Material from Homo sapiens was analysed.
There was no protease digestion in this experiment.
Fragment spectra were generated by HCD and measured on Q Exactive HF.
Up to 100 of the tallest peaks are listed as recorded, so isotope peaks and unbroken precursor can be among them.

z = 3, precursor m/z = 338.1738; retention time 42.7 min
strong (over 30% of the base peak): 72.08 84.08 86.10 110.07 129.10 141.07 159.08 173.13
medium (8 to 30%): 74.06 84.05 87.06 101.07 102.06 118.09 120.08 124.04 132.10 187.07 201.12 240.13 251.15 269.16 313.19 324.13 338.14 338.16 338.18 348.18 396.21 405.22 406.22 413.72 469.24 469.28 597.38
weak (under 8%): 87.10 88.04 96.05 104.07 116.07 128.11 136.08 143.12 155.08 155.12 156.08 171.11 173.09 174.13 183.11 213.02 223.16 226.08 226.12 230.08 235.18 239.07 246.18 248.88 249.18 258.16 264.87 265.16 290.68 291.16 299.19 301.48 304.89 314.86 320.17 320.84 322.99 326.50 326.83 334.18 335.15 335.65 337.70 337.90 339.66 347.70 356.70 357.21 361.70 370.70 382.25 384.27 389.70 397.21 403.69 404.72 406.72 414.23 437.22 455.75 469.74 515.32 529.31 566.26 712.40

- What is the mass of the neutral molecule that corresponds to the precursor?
  1011.500 Da, i.e. (m/z − 1.00728) × 3.

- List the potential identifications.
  {"GENDKSLHL": 0.99}

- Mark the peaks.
  y1: 132.10
y2: 269.16
y3: 382.25
y4: 469.28
y5: 597.38
y5^2+: 299.19
y6: 712.40
y6^2+: 356.70
y7^2+: 413.72
b2: 187.07
y2-H2O: 251.15
y5-NH3^2+: 290.68
y6-H2O^2+: 347.70
y7-H2O^2+: 404.72
y7-NH3^2+: 405.22
y8-H2O^2+: 469.24
a2: 159.08
int(SLH-H2O): 320.17
int(SLH): 338.18
Imm-E-H2O: 84.05
Imm-K-NH3: 84.08
Imm-L/I: 86.10
Imm-N: 87.06
Imm-D: 88.04
Imm-E: 102.06
Imm-H: 110.07
Imm-L/I iso1: 87.10
y6^2+ iso1: 357.21
y7^2+ iso1: 414.23
y8-H2O^2+ iso1: 469.74

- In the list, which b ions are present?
  b2.

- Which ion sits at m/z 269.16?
  m/z 269.16 is labelled y2, which refers to the last 2 residues (HL), charge 1+.